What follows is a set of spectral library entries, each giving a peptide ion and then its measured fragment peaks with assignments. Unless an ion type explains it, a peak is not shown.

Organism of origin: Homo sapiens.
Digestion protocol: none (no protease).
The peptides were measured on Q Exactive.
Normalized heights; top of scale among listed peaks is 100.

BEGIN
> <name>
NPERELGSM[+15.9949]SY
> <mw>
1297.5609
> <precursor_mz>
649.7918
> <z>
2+
m/z | Relative | assignment
--- | --- | ---
1117.475 | 24 | b10
1087.479 | 20 | y9
1030.458 | 87 | b9
1013.425 | 27 | b9-NH3
958.417 | 20 | y8
883.424 | 87 | b8
866.397 | 28 | b8-NH3
865.415 | 39 | b8-H2O
796.398 | 92 | b7
779.368 | 24 | b7-NH3
739.376 | 100 | b6
722.347 | 20 | b6-NH3
711.377 | 37 | a6
626.294 | 32 | b5
609.264 | 18 | b5-NH3
592.773 | 26 | y10++
506.727 | 19 | b9-H2O++
433.210 | 21 | b8-H2O++
416.149 | 16 | y3
323.139 | 19 | b3-H2O
292.095 | 21 | internal GSM[+15.9949]
269.112 | 82 | y2
251.102 | 16 | y2-H2O
235.075 | 23 | internal SM[+15.9949]
217.066 | 16 | internal SM[+15.9949]-H2O
182.081 | 64 | y1
136.076 | 29 | imm(Y)
END
Confidence: very high

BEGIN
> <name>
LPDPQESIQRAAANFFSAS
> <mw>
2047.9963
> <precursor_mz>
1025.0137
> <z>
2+
m/z | Relative | assignment
--- | --- | ---
1925.949 | 17 | b18-H2O
1872.929 | 17 | b17
1854.917 | 21 | b17-H2O
1838.870 | 34 | y17
1723.837 | 100 | y16
1706.806 | 10 | y16-NH3
1638.823 | 49 | b15
1626.763 | 6 | y15
1498.717 | 13 | y14
1491.747 | 50 | b14
1377.708 | 20 | b13
1369.684 | 30 | y13
1306.682 | 28 | b12
1282.650 | 14 | y12
1265.620 | 7 | y12-NH3
1264.637 | 8 | y12-H2O
1235.638 | 8 | b11
1169.576 | 13 | y11
1164.606 | 8 | b10
1041.510 | 14 | y10
968.475 | 6 | y18++
893.437 | 12 | b16++
880.437 | 6 | b8
767.365 | 6 | b7
749.880 | 5 | y14++
743.341 | 7 | y7
680.325 | 15 | b6
551.277 | 7 | b5
411.188 | 6 | y4
355.163 | 6 | internal PQE
326.171 | 25 | b3
226.119 | 6 | internal PQ
213.087 | 15 | internal PD
211.144 | 8 | b2
183.150 | 9 | a2
159.077 | 6 | y2-H2O
120.079 | 14 | imm(F)
END
Confidence: very high

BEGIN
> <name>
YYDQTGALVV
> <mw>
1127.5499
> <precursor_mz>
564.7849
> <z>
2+
m/z | Relative | assignment
--- | --- | ---
912.411 | 50 | b8
895.390 | 26 | b8-NH3
894.398 | 23 | b8-H2O
799.326 | 71 | b7
782.310 | 19 | b7-NH3
781.321 | 33 | b7-H2O
728.292 | 21 | b6
671.269 | 13 | b5
653.257 | 16 | b5-H2O
442.159 | 23 | b3
407.156 | 10 | internal YDQ
343.197 | 13 | internal TGAL
327.132 | 17 | b2
299.138 | 27 | a2
242.149 | 10 | internal GAL
217.154 | 57 | y2
136.076 | 100 | imm(Y)
END
Confidence: very high